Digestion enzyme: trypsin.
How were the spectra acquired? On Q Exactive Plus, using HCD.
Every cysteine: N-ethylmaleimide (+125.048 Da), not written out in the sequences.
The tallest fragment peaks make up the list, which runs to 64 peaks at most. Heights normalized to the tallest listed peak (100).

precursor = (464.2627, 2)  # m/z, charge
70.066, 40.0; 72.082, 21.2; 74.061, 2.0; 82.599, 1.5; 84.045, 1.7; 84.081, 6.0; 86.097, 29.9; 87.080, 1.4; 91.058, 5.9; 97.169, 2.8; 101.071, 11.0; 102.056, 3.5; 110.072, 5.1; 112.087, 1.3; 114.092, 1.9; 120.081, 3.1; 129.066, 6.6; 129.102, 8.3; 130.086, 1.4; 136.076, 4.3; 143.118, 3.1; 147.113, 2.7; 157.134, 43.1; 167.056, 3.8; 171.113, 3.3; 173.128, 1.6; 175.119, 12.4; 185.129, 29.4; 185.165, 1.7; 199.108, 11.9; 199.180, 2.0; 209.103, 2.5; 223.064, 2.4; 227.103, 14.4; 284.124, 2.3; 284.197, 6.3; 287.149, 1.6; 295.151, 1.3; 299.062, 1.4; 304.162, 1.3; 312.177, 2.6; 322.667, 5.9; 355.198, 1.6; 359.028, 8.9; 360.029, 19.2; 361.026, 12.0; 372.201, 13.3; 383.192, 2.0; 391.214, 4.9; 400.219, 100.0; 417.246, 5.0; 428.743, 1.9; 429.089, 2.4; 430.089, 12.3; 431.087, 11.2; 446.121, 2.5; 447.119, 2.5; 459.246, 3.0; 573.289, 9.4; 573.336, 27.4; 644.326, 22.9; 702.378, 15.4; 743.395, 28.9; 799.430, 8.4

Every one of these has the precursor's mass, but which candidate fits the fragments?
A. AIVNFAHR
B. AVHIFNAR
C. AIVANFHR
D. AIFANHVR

AIVANFHR (C). Counting the matched b and y ions gives 9 for A, 3 for B, 12 for C and 5 for D.

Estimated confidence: 99%
Peaks accounted for: immonium V at 72.08, immonium L/I at 86.10, immonium H at 110.07, immonium R-NH3 at 112.09, immonium F at 120.08, a2 at 157.13, y1 at 175.12, b2 at 185.13, b3 at 284.20, y4^2+ at 287.15, y2-NH3 at 295.15, y2 at 312.18, y5^2+ at 322.67, y6^2+ at 372.20, y7^2+ at 428.74, y3 at 459.25, y4 at 573.29, y5 at 644.33, y6 at 743.40
Apparently also in the isolation window: GAPEGVLER (2+), giving b2 at 129.07, y2 at 304.16, y3 at 417.25, y5 at 573.34, y6 at 702.38, y7 at 799.43